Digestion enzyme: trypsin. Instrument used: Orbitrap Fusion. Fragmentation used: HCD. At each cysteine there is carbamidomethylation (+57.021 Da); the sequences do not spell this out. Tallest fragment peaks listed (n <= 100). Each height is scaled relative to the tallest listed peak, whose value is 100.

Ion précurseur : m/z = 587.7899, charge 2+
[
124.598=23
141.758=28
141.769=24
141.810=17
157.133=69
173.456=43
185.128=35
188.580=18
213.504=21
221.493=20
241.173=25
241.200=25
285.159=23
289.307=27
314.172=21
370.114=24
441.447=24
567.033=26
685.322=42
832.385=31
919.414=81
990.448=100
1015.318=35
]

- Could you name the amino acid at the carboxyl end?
  R = arginine.

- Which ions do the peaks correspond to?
  314.17: y2, 685.32: y5, 832.39: y6, 919.41: y7, 185.13: b2, 990.45: b9, 157.13: a2

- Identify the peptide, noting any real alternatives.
  ALASFNQEER(+10.01) (confident)